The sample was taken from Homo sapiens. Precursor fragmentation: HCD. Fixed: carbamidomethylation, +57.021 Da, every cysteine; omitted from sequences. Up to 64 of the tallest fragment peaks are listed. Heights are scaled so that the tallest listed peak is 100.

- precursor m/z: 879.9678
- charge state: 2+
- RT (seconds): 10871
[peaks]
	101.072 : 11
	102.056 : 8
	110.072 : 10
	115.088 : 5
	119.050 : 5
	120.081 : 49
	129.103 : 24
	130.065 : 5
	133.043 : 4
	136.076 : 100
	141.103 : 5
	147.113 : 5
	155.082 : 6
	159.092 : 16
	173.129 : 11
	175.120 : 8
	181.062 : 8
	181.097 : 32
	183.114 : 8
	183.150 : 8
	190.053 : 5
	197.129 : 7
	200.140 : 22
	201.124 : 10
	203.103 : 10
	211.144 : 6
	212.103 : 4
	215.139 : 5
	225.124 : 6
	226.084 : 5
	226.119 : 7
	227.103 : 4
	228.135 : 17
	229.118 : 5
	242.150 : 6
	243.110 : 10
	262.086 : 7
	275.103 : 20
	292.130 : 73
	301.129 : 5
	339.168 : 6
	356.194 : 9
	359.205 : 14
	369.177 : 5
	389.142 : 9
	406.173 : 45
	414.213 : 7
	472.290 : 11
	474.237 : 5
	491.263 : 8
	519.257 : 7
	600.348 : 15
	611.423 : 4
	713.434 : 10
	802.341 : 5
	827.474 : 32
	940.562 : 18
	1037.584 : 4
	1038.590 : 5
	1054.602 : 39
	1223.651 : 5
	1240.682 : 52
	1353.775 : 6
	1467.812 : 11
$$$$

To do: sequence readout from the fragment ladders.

From precursor m/z 879.9678 and charge 2+, the neutral mass comes to 1757.921 Da.

y ladder, read from the C-terminal end, beginning with water plus a proton (19.018):
y2 203.103: +184.085 = tentatively P + S, order unknown
y3 359.205: +156.102 = R
y4 472.290: +113.085 = L/I
y5 600.348: +128.058 = Q
y6 713.434: +113.086 = L/I
y7 827.474: +114.040 = N
y8 940.562: +113.088 = L/I
y9 1054.602: +114.040 = N
y10 1240.682: +186.080 = W
y11 1353.775: +113.093 = L/I
y12 1467.812: +114.037 = N
From: last y ion; to: whole peptide (MH+); difference: 291.12 = tentatively Q + Y, order unknown

The b series goes from the N-terminus, and its starting value is a proton (1.007):
b2 292.130: +291.123 = tentatively Q + Y, order unknown
b3 406.173: +114.043 = N
b4 519.257: +113.084 = L/I

So far the sequence reads {291.123}NLWNLNLQLR{184.085}, with masses in place of the unread parts. L = Leu or Ile.

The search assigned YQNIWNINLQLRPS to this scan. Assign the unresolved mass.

- YQ: calculated 291.122, observed 291.123
- PS: calculated 184.085, observed 184.085
Calculated mass 1757.921 Da; observed 1757.921 Da.

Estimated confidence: 0.99
Fragment ions: 101.072 (Q immonium), 136.076 (Y immonium), 159.092 (W immonium), 200.140 (internal NI-CO), 203.103 (y2), 228.135 (internal NI), 242.150 (internal LQ), 243.110 (internal QN), 275.103 (b2-NH3), 292.130 (b2), 301.129 (internal WN), 356.194 (internal QNI), 359.205 (y3), 389.142 (b3-NH3), 406.173 (b3), 414.213 (internal NIW), 472.290 (y4), 491.263 (a4), 519.257 (b4), 600.348 (y5), 713.434 (y6), 827.474 (y7), 940.562 (y8), 1037.584 (y9-NH3), 1038.590 (y9-NH3 isotope), 1054.602 (y9), 1223.651 (y10-NH3), 1240.682 (y10), 1353.775 (y11), 1467.812 (y12)